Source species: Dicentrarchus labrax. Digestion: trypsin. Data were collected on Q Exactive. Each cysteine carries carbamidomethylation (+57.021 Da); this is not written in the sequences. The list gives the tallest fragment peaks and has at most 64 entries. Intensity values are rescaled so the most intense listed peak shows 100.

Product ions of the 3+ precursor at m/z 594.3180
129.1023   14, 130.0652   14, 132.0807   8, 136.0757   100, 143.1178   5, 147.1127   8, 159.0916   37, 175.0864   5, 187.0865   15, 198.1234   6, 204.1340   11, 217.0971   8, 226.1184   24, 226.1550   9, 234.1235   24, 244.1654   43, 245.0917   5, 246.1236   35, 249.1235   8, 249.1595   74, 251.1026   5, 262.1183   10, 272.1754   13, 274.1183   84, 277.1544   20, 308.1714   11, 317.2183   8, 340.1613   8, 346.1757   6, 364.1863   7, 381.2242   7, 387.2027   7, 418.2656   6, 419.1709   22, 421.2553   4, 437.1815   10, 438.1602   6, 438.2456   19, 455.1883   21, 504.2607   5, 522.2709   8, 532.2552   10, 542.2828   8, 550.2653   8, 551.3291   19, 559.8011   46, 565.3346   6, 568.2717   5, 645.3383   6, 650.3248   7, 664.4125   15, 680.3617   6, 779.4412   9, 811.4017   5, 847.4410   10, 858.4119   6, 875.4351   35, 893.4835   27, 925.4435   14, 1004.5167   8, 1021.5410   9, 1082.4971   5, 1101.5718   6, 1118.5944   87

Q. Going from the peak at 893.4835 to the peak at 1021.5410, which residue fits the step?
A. Observed difference: 128.0575. Matching residue: glutamine (Q). Residue mass: 128.0586.

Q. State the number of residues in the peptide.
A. Peptide length = 15 residues.

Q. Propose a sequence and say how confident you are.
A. IYSWIPQNDLLGHPK
Confidence: very strong

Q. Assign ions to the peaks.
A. 147.1127 y1; 244.1654 y2; 381.2242 y3; 438.2456 y4; 551.3291 y5; 664.4125 y6; 779.4412 y7; 893.4835 y8; 1021.5410 y9; 1118.5944 y10; 559.8011 y10(2+); 277.1544 b2; 364.1863 b3; 550.2653 b4; 129.1023 y1-H2O; 226.1550 y2-H2O; 1004.5167 y9-NH3; 1101.5718 y10-NH3; 346.1757 b3-H2O; 532.2552 b4-H2O; 645.3383 b5-H2O; 249.1595 a2; 522.2709 a4; 198.1234 int(PQ-CO); 226.1184 int(PQ); 246.1236 int(SW-CO); 251.1026 int(YS); 274.1183 int(SW); 308.1714 int(LGH); 340.1613 int(PQN); 387.2027 int(SWI); 419.1709 int(YSW-H2O); 421.2553 int(LLGH); 437.1815 int(YSW); 455.1883 int(PQND); 568.2717 int(PQNDL); 136.0757 imm Y; 159.0916 imm W